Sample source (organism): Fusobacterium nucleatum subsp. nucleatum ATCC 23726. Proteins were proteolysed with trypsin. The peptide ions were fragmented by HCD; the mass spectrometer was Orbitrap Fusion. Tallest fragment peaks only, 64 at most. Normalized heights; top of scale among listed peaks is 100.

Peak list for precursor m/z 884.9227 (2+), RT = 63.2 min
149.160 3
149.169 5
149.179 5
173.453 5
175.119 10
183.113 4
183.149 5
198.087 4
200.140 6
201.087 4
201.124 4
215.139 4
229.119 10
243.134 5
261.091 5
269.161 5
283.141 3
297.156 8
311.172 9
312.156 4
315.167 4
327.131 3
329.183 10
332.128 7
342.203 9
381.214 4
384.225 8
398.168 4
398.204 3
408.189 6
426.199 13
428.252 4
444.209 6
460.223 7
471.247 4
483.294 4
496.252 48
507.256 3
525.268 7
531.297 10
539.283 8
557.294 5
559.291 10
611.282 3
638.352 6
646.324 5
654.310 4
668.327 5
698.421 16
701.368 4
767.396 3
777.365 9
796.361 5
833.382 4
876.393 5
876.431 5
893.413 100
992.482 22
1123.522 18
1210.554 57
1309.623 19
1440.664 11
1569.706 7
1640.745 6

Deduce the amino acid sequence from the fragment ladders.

Precursor m/z 884.9227, charge 2+, neutral mass 1767.831 Da.

Reading the y ions from the C-terminus, with water plus a proton (19.018) as the start:
y1 175.119: +156.101 = R
y? 496.252: +321.133 = a gap (residues unknown)
y? 611.282: +115.030 = D
y? 796.361: +185.079 = perhaps A + N, or G + Q (order unknown)
y? 893.413: +97.052 = P
y? 992.482: +99.069 = V
y? 1123.522: +131.040 = M
y? 1210.554: +87.032 = S
y? 1309.623: +99.069 = V
y? 1440.664: +131.041 = M
y? 1569.706: +129.042 = E
y? 1640.745: +71.039 = A
Last y ion to MH+: 128.09 = K

Series: b; read from: N-terminus; start: a proton (1.007):
b2 200.140: +199.133 = perhaps A + K (order unknown)
b3 329.183: +129.043 = E
b4 460.223: +131.040 = M
b5 559.291: +99.068 = V
b6 646.324: +87.033 = S
b7 777.365: +131.041 = M
b8 876.431: +99.066 = V

From these steps alone: KAEMVSMVP{185.079}D{321.133}R.

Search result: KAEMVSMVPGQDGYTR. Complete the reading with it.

The gap of 185.079 is GQ, calculated 185.080.
The gap of 321.133 is GYT, calculated 321.132.
The peptide's calculated mass is 1767.828 Da.

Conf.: confident
Marked peaks:
175.119: y1+ +R
496.252: y4+ +GYT
611.282: y5+ +D
796.361: y7+ +GQ
893.413: y8+ +P
992.482: y9+ +V
1123.522: y10+ +M
1210.554: y11+ +S
1309.623: y12+ +V
1440.664: y13+ +M
1569.706: y14+ +E
1640.745: y15+ +A
200.140: b2+ +KA
329.183: b3+ +E
460.223: b4+ +M
559.291: b5+ +V
646.324: b6+ +S
777.365: b7+ +M
876.431: b8+ +V
183.113: b2-NH3+
311.172: b3-H2O+
312.156: b3-NH3+
531.297: a5+
201.087: int. AE
261.091: int. EM
283.141: int. PGQ
332.128: int. AEM
398.168: int. PGQD